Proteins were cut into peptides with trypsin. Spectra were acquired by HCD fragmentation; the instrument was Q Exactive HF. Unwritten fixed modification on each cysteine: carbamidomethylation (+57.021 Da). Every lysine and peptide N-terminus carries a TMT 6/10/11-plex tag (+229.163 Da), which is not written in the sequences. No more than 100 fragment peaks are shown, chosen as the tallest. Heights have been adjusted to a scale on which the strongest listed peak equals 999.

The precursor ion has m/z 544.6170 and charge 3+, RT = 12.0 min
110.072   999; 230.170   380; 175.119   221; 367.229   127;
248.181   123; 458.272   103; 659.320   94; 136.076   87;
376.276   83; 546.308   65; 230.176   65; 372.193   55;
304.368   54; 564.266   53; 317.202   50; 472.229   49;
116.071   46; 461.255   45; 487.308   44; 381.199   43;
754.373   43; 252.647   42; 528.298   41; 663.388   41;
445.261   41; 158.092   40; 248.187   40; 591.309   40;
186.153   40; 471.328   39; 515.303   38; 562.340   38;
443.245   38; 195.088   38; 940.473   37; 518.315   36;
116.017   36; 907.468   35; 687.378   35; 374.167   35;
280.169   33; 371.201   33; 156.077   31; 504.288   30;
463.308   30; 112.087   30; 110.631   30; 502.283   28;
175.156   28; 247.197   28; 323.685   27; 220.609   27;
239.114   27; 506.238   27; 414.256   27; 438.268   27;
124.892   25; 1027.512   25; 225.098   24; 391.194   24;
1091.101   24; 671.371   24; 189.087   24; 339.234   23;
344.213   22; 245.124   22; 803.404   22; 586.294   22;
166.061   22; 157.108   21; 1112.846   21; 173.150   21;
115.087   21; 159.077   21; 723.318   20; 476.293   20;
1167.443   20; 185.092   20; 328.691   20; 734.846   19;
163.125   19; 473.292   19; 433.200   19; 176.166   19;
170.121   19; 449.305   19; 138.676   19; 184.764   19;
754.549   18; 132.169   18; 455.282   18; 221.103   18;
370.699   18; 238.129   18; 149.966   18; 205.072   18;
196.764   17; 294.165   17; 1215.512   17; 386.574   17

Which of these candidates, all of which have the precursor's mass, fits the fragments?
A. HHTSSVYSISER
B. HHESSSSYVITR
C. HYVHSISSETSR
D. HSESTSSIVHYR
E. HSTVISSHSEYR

A: HHTSSVYSISER. Matched b and y ions stand at 9 for A, 4 for B, 2 for C, 2 for D and 3 for E.

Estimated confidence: 0.99
Annotated peaks:
110.07	H immonium
112.09	R-NH3 immonium
136.08	Y immonium
157.11	y1-H2O
158.09	y1-NH3
175.12	y1
230.17	whole tag
252.65	b2++
294.17	b3-H2O++
339.23	a1
367.23	b1
374.17	y3-NH3
381.20	b5-H2O++
391.19	y3
476.29	a2
504.29	b2
591.31	y5
754.37	y6
940.47	y8
1027.51	y9